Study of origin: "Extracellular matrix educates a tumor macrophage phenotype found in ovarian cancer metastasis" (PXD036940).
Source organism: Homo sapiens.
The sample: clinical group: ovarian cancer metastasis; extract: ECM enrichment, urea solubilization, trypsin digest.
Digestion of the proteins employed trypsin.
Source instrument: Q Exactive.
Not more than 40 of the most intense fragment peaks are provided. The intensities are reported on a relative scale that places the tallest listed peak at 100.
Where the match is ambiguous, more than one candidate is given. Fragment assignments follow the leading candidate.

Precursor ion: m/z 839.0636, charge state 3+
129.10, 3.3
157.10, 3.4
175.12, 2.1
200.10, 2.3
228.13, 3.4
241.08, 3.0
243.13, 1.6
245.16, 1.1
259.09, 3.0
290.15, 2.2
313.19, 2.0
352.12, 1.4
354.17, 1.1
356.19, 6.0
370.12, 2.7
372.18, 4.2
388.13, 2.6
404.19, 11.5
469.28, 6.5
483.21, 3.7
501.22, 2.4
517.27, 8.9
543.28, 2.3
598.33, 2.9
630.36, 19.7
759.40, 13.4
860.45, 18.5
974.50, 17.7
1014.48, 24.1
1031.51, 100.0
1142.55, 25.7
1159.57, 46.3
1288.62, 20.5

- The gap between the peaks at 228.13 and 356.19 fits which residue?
  With a residue mass of 128.06, glutamine (Q) matches the gap of 128.06.

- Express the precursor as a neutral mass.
  2514.169 Da, where the mass equals 3 times (m/z − 1.00728).

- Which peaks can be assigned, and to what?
  1031.51 [y9], 1159.57 [y10], 1142.55 [y10-NH3], 1014.48 [y9-NH3], 1288.62 [y11], 630.36 [y5], 860.45 [y7], 974.50 [y8], 759.40 [y6], 404.19 [y3], 517.27 [y4], 469.28 [b4], 356.19 [b3], 372.18 [internal-LEE], 157.10 [b1], 228.13 [b2], 129.10 [a1], 241.08 [internal-EE-H2O], 259.09 [internal-EE], 370.12 [internal-EEE-H2O], 388.13 [internal-EEE], 501.22 [internal-LEEE], 200.10 [internal-AQ], 290.15 [y2], 175.12 [y1], 313.19 [internal-AQL], 243.13 [internal-LE], 354.17 [internal-LEE-H2O]

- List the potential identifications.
  (carb)-IAQLEEELEEEQGNTELINDR
Est. probability: 0.85
Not ruled out: none close

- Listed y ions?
  y1, y2, y3, y4, y5, y6, y7, y8, y9, y10 and y11.

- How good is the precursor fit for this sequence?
  The theoretical value, m/z 839.0647, yields a relative error of -1.3 ppm.

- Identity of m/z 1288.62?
  m/z 1288.62 is y11: the last 11 residues (EQGNTELINDR), charge 1+.